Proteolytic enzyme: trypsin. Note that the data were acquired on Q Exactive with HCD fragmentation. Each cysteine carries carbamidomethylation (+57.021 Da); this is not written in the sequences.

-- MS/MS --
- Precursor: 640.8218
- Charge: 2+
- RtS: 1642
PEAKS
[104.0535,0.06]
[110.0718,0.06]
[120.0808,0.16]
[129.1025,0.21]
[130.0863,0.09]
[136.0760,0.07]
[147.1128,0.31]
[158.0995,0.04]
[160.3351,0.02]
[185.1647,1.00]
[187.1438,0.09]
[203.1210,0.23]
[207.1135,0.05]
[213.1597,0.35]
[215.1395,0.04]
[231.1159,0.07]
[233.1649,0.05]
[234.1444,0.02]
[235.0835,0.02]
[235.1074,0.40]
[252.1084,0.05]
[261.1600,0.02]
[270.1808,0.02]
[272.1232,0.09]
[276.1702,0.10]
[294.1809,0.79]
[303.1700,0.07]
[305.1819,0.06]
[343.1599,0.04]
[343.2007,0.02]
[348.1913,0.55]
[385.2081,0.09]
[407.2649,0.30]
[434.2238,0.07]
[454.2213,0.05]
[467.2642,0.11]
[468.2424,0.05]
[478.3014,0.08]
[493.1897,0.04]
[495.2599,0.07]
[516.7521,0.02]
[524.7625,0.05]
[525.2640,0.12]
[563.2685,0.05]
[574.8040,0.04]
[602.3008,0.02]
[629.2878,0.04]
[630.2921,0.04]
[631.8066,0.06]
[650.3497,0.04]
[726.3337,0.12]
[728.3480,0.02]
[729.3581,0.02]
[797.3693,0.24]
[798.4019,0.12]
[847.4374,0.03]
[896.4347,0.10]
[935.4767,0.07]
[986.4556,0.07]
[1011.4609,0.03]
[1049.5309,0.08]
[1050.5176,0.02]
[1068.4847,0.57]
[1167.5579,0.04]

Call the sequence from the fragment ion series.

In neutral form, the 2+ precursor at m/z 640.8218 has a mass of 1279.629 Da.

Reading from the C-terminal end, the y series starts at water plus a proton (19.018):
y1 147.1128: +128.0950 = K
y2 234.1444: +87.0316 = S
y3 305.1819: +71.0375 = A
y4 434.2238: +129.0419 = E
y5 563.2685: +129.0447 = E
y6 726.3337: +163.0652 = Y
y7 797.3693: +71.0356 = A
y8 896.4347: +99.0654 = V
y9 1011.4609: +115.0262 = D
y10 1068.4847: +57.0238 = G
y11 1167.5579: +99.0732 = V
Final y -> MH+: 113.08 = L/I

b series, N-terminal end first, starting from the mass of a proton (1.007):
b2 213.1597: +212.1524 = a gap that may be L/I + V (this step gives no order)
b3 270.1808: +57.0211 = G
b4 385.2081: +115.0273 = D

The matching sequence is LVGDVAYEEASK, which has a calculated mass of 1279.630 Da. The ladders do not distinguish L from I.

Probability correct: 0.99
Interpreted peaks: 185.1647 a2, 1068.4847 y10, 235.1074 int AY, 213.1597 b2, 147.1128 y1, 797.3693 y7, 129.1025 y1-H2O, 726.3337 y6, 896.4347 y8, 385.2081 b4, 272.1232 int VGD, 130.0863 y1-NH3, 434.2238 y4, 136.0760 imm(Y), 305.1819 y3, 563.2685 y5, 207.1135 int AY-CO, 1167.5579 y11, 343.1599 int GDVA, 493.1897 int AYEE, 1011.4609 y9, 270.1808 b3, 234.1444 y2